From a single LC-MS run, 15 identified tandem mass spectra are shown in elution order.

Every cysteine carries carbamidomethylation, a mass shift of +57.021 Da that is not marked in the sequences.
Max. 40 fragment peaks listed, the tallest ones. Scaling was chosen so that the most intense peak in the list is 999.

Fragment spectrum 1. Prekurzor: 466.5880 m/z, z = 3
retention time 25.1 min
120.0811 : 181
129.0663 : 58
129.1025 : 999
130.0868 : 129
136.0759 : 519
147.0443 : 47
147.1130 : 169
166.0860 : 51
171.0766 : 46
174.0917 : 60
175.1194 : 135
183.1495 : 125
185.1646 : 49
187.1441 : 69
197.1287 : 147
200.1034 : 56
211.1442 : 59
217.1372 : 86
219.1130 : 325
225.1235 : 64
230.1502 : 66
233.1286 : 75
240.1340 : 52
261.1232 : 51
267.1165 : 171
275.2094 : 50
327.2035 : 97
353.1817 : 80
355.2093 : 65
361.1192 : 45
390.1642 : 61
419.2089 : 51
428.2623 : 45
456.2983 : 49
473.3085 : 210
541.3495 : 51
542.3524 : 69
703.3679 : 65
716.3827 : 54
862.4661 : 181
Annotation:
m/z 147.1130: y1 +K
m/z 275.2094: y2 +K
m/z 473.3085: y4 +PT
m/z 862.4661: y7 +PYE
m/z 129.1025: y1-H2O
m/z 130.0868: y1-NH3
m/z 267.1165: a2
m/z 327.2035: internal-PTK
m/z 390.1642: internal-PYE
m/z 136.0759: imm(Y)
Candidate peptides:
1. YMLKPYEPTKK 0.90
Backbone bonds with an ion: 4 of 10 | Observed mass: 1396.742 Da

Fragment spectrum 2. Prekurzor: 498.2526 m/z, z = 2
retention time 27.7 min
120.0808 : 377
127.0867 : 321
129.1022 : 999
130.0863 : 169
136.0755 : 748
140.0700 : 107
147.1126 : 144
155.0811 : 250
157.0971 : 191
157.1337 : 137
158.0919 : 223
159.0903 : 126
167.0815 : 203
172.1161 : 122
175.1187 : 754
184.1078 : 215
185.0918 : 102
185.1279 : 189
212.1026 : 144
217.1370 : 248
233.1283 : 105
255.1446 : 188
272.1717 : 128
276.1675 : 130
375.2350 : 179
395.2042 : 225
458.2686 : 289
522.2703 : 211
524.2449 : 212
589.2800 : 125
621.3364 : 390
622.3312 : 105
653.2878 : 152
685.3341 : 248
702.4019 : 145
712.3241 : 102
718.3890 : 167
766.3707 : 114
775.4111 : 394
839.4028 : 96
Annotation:
m/z 175.1187: y1 +R
m/z 276.1675: y2 +T
m/z 375.2350: y3 +V
m/z 522.2703: y4 +M(+15.99)
m/z 685.3341: y5 +Y
m/z 839.4028: y7 +GP
m/z 157.0971: b2 +GV
m/z 158.0919: y1-NH3
m/z 458.2686: y4-CH4SO
m/z 621.3364: y5-CH4SO
m/z 718.3890: y6-CH4SO
m/z 775.4111: y7-CH4SO
m/z 129.1022: a2
m/z 136.0755: imm(Y)
Candidate peptides:
1. GVGPYM(+15.99)VTR 0.99
Backbone bonds with an ion: 6 of 8 | Observed mass: 994.491 Da

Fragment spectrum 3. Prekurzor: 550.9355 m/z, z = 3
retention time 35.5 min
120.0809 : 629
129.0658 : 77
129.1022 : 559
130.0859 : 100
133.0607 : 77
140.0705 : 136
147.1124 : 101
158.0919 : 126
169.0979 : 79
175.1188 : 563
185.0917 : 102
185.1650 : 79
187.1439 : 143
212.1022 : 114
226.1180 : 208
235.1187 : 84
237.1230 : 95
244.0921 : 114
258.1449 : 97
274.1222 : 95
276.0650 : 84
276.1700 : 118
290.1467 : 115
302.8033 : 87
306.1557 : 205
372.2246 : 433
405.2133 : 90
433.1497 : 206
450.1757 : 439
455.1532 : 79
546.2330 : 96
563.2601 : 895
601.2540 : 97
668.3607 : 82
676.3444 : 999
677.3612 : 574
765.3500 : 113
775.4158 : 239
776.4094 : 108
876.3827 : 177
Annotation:
m/z 175.1188: y1 +R
m/z 290.1467: y2 +D
m/z 450.1757: y3 +C
m/z 563.2601: y4 +L
m/z 676.3444: y5 +I
m/z 775.4158: y6 +V
m/z 276.1700: b2 +FK
m/z 405.2133: b3 +E
m/z 876.3827: b8
m/z 158.0919: y1-NH3
m/z 433.1497: y3-NH3
m/z 546.2330: y4-NH3
m/z 244.0921: internal-DQ
m/z 258.1449: internal-KE
m/z 274.1222: internal-LC
m/z 276.0650: internal-CD
m/z 120.0809: imm(F)
Candidate peptides:
1. FKEGGNDQVILCDR 0.98
Backbone bonds with an ion: 8 of 13 | Observed mass: 1649.785 Da

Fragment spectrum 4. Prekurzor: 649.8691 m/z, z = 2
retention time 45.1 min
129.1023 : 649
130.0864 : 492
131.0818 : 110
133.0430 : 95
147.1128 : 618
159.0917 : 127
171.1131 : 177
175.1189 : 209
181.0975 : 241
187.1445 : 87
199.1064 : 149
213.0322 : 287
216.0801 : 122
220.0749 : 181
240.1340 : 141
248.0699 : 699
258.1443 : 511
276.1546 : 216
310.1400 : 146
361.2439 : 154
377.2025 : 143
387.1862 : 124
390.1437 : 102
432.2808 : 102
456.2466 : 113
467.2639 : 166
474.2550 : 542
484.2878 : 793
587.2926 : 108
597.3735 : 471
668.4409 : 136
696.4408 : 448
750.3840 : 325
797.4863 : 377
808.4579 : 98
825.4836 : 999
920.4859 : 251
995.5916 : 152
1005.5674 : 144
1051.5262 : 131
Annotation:
m/z 147.1128: y1 +K
m/z 276.1546: y2 +E
m/z 377.2025: y3 +T
m/z 474.2550: y4 +P
m/z 484.2878: b4
m/z 597.3735: b5 +I
m/z 696.4408: b6 +V
m/z 825.4836: b7 +E
m/z 129.1023: y1-H2O
m/z 130.0864: y1-NH3
m/z 258.1443: y2-H2O
m/z 456.2466: y4-H2O
m/z 467.2639: b4-NH3
m/z 808.4579: b7-NH3
m/z 1005.5674: b9-H2O
m/z 668.4409: a6
m/z 797.4863: a7
m/z 171.1131: internal-PT-CO
m/z 181.0975: internal-PT-H2O
m/z 199.1064: internal-PT
Candidate peptides:
1. RLVDIVEPTEK 0.99
Backbone bonds with an ion: 7 of 10 | Observed mass: 1297.724 Da
Probable second peptide in the scan: SCMGLTGCATIK/2 at m/z 649.80, with b2 248.0699, y3 361.2439, y4 432.2808, y7 750.3840, y9 920.4859, y10 1051.5262

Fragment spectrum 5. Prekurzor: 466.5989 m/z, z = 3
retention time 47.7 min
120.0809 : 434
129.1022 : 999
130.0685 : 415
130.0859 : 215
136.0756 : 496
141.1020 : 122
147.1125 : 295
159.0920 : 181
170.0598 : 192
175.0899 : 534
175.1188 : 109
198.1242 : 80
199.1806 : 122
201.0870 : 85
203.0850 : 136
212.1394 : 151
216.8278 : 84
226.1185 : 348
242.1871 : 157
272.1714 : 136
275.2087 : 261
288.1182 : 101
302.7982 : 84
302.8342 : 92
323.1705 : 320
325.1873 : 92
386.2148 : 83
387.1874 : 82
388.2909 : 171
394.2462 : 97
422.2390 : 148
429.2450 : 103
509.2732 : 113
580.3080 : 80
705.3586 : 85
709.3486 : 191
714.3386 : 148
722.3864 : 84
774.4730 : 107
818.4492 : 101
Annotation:
m/z 147.1125: y1 +K
m/z 275.2087: y2 +K
m/z 388.2909: y3 +L
m/z 774.4730: y7
m/z 203.0850: b2 +MA
m/z 129.1022: y1-H2O
m/z 130.0859: y1-NH3
m/z 175.0899: a2
m/z 288.1182: internal-SAE
m/z 323.1705: internal-PPQ
m/z 325.1873: internal-PQV
m/z 387.1874: internal-VSAE
m/z 422.2390: internal-PPQV
m/z 509.2732: internal-PPQVS
m/z 580.3080: internal-PPQVSA
Candidate peptides:
1. MAPPQVSAEVLKK 0.90
Backbone bonds with an ion: 5 of 12 | Observed mass: 1396.775 Da

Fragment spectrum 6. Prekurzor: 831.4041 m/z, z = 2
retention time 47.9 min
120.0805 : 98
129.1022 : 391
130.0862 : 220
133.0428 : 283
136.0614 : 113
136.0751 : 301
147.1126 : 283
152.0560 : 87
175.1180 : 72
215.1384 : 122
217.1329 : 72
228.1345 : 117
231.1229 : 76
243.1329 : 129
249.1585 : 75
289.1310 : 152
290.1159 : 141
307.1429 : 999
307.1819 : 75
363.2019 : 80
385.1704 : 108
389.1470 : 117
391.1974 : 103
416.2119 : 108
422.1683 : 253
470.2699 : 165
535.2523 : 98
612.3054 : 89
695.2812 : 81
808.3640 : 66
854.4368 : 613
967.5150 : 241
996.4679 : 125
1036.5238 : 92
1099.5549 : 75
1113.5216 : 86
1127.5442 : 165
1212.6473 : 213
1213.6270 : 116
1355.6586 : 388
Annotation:
m/z 147.1126: y1 +K
m/z 307.1429: y2 +C
m/z 422.1683: y3 +D
m/z 535.2523: y4 +I
m/z 695.2812: y5 +C
m/z 808.3640: y6 +L
m/z 243.1329: b2 +LE
m/z 470.2699: b4 +AR
m/z 854.4368: b8
m/z 967.5150: b9 +L
m/z 1127.5442: b10 +C
m/z 1355.6586: b12 +ID
m/z 129.1022: y1-H2O
m/z 130.0862: y1-NH3
m/z 289.1310: y2-H2O
m/z 290.1159: y2-NH3
m/z 612.3054: b11-NH3++
m/z 215.1384: a2
m/z 1099.5549: a10
m/z 385.1704: internal-PTAD
m/z 389.1470: internal-DLC
m/z 133.0428: imm(C(cam))
Candidate peptides:
1. LEARPTADLCIDCK 0.99
Backbone bonds with an ion: 8 of 13 | Observed mass: 1660.794 Da

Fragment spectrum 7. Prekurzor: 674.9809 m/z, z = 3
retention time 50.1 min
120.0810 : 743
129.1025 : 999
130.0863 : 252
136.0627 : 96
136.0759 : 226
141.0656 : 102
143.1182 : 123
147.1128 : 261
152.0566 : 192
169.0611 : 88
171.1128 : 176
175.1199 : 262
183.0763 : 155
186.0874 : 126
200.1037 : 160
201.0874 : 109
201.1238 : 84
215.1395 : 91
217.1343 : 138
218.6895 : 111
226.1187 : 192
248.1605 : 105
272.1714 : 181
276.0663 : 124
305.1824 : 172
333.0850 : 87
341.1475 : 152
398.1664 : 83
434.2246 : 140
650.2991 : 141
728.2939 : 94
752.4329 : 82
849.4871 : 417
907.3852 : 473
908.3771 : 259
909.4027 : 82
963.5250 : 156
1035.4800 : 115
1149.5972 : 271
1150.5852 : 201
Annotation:
m/z 147.1128: y1 +K
m/z 248.1605: y2 +T
m/z 305.1824: y3 +G
m/z 434.2246: y4 +E
m/z 650.2991: y6 +SE
m/z 907.3852: y8 +PC
m/z 1035.4800: y9 +K
m/z 129.1025: y1-H2O
m/z 130.0863: y1-NH3
m/z 217.1343: a2
m/z 333.0850: internal-DCG
m/z 341.1475: internal-PQD
m/z 120.0810: imm(F)
Candidate peptides:
1. FPQDCGIGIKPCSEEGTK 0.90
Backbone bonds with an ion: 7 of 17 | Observed mass: 2021.921 Da
Probable second peptide in the scan: AQGENPSYITLR/2 at m/z 674.85, with y1 175.1199, b2 200.1037, y6 752.4329, y7 849.4871, y8 963.5250, y10 1149.5972

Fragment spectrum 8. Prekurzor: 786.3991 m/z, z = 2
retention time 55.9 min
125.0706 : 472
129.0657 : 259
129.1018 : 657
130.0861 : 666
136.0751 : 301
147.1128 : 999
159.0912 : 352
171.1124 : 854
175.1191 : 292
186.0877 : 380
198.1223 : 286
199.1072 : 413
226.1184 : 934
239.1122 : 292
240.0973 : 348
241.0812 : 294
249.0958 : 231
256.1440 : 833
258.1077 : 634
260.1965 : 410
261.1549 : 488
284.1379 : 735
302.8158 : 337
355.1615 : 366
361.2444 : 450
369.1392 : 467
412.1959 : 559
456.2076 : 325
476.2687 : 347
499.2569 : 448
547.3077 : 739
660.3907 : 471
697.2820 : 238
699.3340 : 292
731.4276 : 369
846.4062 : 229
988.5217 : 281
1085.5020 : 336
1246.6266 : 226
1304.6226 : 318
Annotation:
m/z 147.1128: y1 +K
m/z 260.1965: y2 +I
m/z 361.2444: y3 +T
m/z 476.2687: y4 +D
m/z 547.3077: y5 +A
m/z 660.3907: y6 +L
m/z 731.4276: y7 +A
m/z 988.5217: y9 +EQ
m/z 199.1072: b2 +TP
m/z 456.2076: b4 +QE
m/z 129.1018: y1-H2O
m/z 130.0861: y1-NH3
m/z 171.1124: a2
m/z 355.1615: internal-PQE
Candidate peptides:
1. TPQEQEQALADTIK 0.99
Backbone bonds with an ion: 10 of 13 | Observed mass: 1570.784 Da

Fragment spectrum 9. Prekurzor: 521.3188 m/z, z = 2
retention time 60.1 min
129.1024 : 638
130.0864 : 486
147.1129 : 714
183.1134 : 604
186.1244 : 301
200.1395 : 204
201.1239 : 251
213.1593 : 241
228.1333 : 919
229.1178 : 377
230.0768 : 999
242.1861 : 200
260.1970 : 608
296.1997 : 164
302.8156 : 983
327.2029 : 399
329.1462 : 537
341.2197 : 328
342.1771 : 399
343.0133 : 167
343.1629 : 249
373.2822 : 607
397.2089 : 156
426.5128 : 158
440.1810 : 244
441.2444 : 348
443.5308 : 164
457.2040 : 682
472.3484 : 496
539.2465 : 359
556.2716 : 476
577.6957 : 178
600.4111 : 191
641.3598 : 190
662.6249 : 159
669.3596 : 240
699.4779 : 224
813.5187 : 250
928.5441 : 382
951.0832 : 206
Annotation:
m/z 147.1129: y1 +K
m/z 260.1970: y2 +L
m/z 373.2822: y3 +L
m/z 928.5441: y9
m/z 228.1333: b2 +IN
m/z 669.3596: b7
m/z 129.1024: y1-H2O
m/z 130.0864: y1-NH3
m/z 242.1861: y2-H2O
m/z 200.1395: a2
m/z 641.3598: a7
Candidate peptides:
1. INGVDVALLK 0.98
Backbone bonds with an ion: 5 of 9 | Observed mass: 1040.623 Da

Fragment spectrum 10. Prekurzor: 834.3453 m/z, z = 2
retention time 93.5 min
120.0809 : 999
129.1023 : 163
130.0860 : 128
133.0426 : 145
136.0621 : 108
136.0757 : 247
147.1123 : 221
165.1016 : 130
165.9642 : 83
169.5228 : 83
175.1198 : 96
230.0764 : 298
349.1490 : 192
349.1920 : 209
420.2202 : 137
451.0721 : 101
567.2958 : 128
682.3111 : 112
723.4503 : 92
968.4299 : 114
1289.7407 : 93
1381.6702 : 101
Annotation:
m/z 147.1123: y1 +K
m/z 349.1920: y3 +AM
m/z 420.2202: y4 +A
m/z 567.2958: y5 +F
m/z 682.3111: y6 +D
m/z 230.0764: b3 +GGD
m/z 129.1023: y1-H2O
m/z 130.0860: y1-NH3
m/z 120.0809: imm(F)
m/z 133.0426: imm(C(cam))
m/z 136.0757: imm(Y)
Candidate peptides:
1. GGDFCYSQADFAAMK 0.90
Backbone bonds with an ion: 6 of 14 | Observed mass: 1666.676 Da

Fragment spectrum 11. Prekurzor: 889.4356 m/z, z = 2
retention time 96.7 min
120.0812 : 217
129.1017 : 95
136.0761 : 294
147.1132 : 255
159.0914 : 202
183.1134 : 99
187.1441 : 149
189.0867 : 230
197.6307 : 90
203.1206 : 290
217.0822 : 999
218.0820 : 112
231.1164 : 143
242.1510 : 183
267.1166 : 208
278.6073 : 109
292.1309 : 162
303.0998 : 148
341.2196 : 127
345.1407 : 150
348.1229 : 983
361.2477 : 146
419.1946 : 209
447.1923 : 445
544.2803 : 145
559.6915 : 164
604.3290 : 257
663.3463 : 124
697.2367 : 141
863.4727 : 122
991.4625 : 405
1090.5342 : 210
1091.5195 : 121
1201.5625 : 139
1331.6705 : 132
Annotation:
m/z 147.1132: y1 +K
m/z 361.2477: y3 +TI
m/z 604.3290: y5 +NE
m/z 991.4625: y9
m/z 1090.5342: y10 +V
m/z 1331.6705: y12 +IQ
m/z 217.0822: b2 +SE
m/z 348.1229: b3 +M
m/z 447.1923: b4 +V
m/z 129.1017: y1-H2O
m/z 1201.5625: y11-NH3
m/z 189.0867: a2
m/z 419.1946: a4
m/z 203.1206: internal-MV-CO
m/z 231.1164: internal-MV
m/z 242.1510: internal-IQ
m/z 341.2196: internal-VIQ
m/z 345.1407: internal-NET
Candidate peptides:
1. SEMVIQVGTNDNETIK 0.99
Backbone bonds with an ion: 8 of 15 | Observed mass: 1776.857 Da

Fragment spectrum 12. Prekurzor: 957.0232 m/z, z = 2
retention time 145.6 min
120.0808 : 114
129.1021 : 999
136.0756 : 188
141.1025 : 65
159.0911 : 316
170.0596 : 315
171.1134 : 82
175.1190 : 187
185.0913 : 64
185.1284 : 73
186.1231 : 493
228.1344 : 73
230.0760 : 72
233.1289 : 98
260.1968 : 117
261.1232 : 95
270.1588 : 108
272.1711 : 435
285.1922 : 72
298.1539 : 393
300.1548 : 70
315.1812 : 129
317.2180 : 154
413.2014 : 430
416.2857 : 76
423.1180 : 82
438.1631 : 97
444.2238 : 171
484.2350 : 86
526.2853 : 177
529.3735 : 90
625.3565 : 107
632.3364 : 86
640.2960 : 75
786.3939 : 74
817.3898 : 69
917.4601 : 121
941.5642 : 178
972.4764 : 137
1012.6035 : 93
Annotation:
m/z 260.1968: y2 +KI
m/z 317.2180: y3 +G
m/z 416.2857: y4 +V
m/z 529.3735: y5 +L
m/z 941.5642: y9
m/z 1012.6035: y10 +A
m/z 315.1812: b2 +WK
m/z 444.2238: b3 +E
m/z 972.4764: b9
m/z 298.1539: b2-NH3
m/z 285.1922: internal-VGK
m/z 413.2014: internal-PSLD
m/z 526.2853: internal-PSLDL
m/z 625.3565: internal-PSLDLV
m/z 159.0911: imm(W)
Candidate peptides:
1. WKEGDATLAPSLDLVGKI 0.90
Backbone bonds with an ion: 8 of 17 | Observed mass: 1912.032 Da

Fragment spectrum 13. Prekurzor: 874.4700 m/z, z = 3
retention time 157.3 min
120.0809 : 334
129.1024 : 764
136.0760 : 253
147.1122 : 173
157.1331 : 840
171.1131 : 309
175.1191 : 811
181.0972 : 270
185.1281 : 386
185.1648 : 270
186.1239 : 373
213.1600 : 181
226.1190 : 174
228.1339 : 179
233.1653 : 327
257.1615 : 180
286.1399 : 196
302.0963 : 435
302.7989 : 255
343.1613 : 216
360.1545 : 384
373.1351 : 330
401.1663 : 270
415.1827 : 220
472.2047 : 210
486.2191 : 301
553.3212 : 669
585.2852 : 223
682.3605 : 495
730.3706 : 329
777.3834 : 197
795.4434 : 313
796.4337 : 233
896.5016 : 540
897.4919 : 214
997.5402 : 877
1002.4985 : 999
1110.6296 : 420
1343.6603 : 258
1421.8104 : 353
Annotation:
m/z 175.1191: y1 +R
m/z 553.3212: y5
m/z 682.3605: y6 +E
m/z 795.4434: y7 +L
m/z 896.5016: y8 +T
m/z 997.5402: y9 +T
m/z 1110.6296: y10 +L
m/z 1421.8104: y13 +PTL
m/z 185.1281: b2 +AI
m/z 415.1827: b4 +DD
m/z 486.2191: b5 +A
m/z 585.2852: b6 +V
m/z 157.1331: a2
m/z 171.1131: internal-AV
m/z 186.1239: internal-GK
m/z 228.1339: internal-VAG
m/z 257.1615: internal-AGK
m/z 286.1399: internal-DAV
m/z 302.0963: internal-DDA
m/z 360.1545: internal-PFD
m/z 401.1663: internal-DDAV
m/z 120.0809: imm(F)
Candidate peptides:
1. AIDDAVAGKPFDPTLLTTLEGLAHR 0.99
Backbone bonds with an ion: 12 of 24 | Observed mass: 2620.388 Da

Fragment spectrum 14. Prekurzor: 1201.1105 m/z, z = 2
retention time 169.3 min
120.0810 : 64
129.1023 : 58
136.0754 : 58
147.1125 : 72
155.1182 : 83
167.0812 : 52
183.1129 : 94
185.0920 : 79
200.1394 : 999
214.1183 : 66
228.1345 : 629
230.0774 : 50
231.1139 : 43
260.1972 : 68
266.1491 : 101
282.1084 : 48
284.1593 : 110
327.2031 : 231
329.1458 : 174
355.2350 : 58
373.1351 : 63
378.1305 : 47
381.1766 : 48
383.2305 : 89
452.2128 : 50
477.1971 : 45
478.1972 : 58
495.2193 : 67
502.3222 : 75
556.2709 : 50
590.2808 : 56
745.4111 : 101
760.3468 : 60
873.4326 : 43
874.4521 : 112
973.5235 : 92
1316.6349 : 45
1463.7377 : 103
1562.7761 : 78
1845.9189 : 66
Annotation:
m/z 147.1125: y1 +K
m/z 260.1972: y2 +L
m/z 502.3222: y4 +EI
m/z 745.4111: y6 +NE
m/z 874.4521: y7 +E
m/z 973.5235: y8 +V
m/z 1316.6349: y11 +DDI
m/z 1463.7377: y12 +F
m/z 1562.7761: y13 +V
m/z 1845.9189: y16 +PSV
m/z 228.1345: b2 +NI
m/z 327.2031: b3 +V
m/z 556.2709: b5 +ND
m/z 129.1023: y1-H2O
m/z 200.1394: a2
m/z 167.0812: internal-PS-H2O
m/z 185.0920: internal-PS
m/z 214.1183: internal-VN
m/z 230.0774: internal-ND
m/z 266.1491: internal-PSV-H2O
m/z 284.1593: internal-PSV
m/z 329.1458: internal-VND
m/z 373.1351: internal-ENE
m/z 378.1305: internal-FDD
m/z 383.2305: internal-PSVV
m/z 477.1971: internal-VFDD
m/z 120.0810: imm(F)
Candidate peptides:
1. NIVNDPSVVFDDIVENEEILK 0.99
Backbone bonds with an ion: 12 of 20 | Observed mass: 2400.206 Da

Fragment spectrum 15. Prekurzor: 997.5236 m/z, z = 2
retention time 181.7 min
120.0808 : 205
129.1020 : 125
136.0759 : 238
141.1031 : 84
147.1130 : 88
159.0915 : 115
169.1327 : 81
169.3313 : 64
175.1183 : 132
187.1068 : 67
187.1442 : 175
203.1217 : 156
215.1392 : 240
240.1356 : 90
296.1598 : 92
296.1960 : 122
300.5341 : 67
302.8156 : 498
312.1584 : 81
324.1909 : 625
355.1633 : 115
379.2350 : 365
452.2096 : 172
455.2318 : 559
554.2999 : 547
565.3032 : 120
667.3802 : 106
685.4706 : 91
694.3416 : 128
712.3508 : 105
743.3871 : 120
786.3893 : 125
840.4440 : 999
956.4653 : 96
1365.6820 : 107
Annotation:
m/z 147.1130: y1 +K
m/z 743.3871: y6
m/z 840.4440: y7 +P
m/z 324.1909: b3 +(-17.03)-QLV
m/z 455.2318: b4 +M
m/z 554.2999: b5 +V
m/z 667.3802: b6 +L
m/z 129.1020: y1-H2O
m/z 712.3508: y12-NH3++
m/z 296.1960: a3
m/z 355.1633: internal-PEQ
m/z 452.2096: internal-PPEQ
m/z 694.3416: internal-PPEQLE
Candidate peptides:
1. (-17.03)-QLVMVLMENLPPEQLEK 0.90
Backbone bonds with an ion: 7 of 16 | Observed mass: 1993.033 Da

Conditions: Species in the dataset: Candida albicans and Proteus mirabilis HI4320. The proteins had been digested by trypsin. Spectra from Q Exactive HF.